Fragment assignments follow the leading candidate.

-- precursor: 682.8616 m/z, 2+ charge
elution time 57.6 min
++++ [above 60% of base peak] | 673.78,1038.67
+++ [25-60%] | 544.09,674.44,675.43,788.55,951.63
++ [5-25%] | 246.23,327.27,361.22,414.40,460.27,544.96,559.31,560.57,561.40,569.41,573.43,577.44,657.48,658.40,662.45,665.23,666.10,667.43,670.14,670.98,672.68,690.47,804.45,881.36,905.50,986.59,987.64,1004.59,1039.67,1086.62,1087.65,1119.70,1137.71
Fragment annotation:
246.23 → y2
361.22 → y3
460.27 → y4
561.40 → y5
675.43 → y6
788.55 → y7
951.63 → y8
1038.67 → y9
1137.71 → y10
569.41 → y10++
327.27 → b4
414.40 → b5
577.44 → b6
690.47 → b7
804.45 → b8
905.50 → b9
1004.59 → b10
1119.70 → b11
657.48 → y6-H2O
658.40 → y6-NH3
559.31 → b6-H2O
986.59 → b10-H2O
662.45 → a7
673.78 → p-H2O++
1039.67 → y9 iso1
Shortlist:
  GGIVSYLNTVDAR, 99%
Formula: C59H97N17O20; Precursor mass error: -0.7 ppm; Intensity explained: 71%; Protein: Probable butyrate kinase (buk2, Q181W4); Protein positions: 244-256; Precursor neutral mass: 1363.709 Da; Order not fixed by the main ion series: G1-I3, A12-R13

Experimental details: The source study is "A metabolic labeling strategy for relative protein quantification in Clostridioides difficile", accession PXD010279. Material from Clostridioides difficile 630 was analysed. The sample: strain: 630Δerm; material: cells; extract: cytosolic protein fraction; medium: brain heart infusion (BHI) complex medium; time: late exponential phase; internal standard: 15N-labelled cells grown on 15N-CDCM. Enzyme used for proteolysis: trypsin. Peptides were fragmented with CID and the spectra were recorded on LTQ Orbitrap Velos. The fragment scans are low resolution (about ±0.5 m/z).